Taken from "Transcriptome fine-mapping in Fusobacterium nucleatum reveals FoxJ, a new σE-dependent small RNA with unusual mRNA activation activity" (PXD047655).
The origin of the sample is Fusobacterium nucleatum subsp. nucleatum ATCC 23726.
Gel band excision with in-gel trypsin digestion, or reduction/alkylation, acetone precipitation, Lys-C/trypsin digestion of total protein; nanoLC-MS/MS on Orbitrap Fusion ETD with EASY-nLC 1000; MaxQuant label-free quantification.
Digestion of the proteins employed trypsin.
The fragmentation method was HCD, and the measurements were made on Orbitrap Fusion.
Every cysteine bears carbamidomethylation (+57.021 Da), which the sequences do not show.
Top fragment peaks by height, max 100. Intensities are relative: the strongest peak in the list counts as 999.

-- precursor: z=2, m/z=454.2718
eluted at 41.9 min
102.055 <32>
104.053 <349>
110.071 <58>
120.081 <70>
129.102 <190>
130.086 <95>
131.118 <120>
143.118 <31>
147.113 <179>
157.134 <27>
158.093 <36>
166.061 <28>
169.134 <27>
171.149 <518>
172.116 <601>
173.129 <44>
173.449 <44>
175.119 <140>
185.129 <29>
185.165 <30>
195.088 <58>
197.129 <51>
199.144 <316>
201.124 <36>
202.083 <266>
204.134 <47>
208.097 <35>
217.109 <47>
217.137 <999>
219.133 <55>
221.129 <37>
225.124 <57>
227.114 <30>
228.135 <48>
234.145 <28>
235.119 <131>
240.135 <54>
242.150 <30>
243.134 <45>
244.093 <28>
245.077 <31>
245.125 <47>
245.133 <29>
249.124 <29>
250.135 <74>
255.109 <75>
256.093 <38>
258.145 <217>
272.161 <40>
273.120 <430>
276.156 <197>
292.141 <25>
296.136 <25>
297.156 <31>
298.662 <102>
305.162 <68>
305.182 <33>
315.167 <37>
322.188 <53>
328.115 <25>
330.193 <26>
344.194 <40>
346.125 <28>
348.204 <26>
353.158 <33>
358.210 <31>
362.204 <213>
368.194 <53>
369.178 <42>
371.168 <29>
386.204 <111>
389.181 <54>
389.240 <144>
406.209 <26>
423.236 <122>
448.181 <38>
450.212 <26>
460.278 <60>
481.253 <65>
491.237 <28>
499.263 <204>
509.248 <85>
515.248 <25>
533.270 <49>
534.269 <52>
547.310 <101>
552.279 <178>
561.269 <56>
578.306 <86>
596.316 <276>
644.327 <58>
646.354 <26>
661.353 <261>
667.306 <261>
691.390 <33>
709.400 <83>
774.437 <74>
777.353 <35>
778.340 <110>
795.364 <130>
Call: VVLPHGTGK (0.99)
Modified residues: none | Elemental formula: C41H70N12O11 | Error: +0.4 ppm | Share of listed intensity explained: 27% | Source protein: Large ribosomal subunit protein uL1 (rplA, Q8RHI3) | Residues: 64-72 | Species: Fusobacterium nucleatum | Cleavage: one end was not made by the enzyme | Order not fixed by the main ion series: none
Fragment annotation:
- y1, 147.113
- y2, 204.134
- y3, 305.182
- y4, 362.204
- y5, 499.263
- y5²⁺, 250.135
- y6, 596.316
- y6²⁺, 298.662
- y7, 709.400
- b2, 199.144
- y1-H2O, 129.102
- y1-NH3, 130.086
- y4-H2O, 344.194
- y5-H2O, 481.253
- y6-H2O, 578.306
- y7-H2O, 691.390
- a2, 171.149
- internal-PHG, 292.141
- internal-HGT, 296.136
- internal-LPH, 348.204
- internal-HGTG, 353.158
- internal-PHGTG, 450.212
- imm(H), 110.071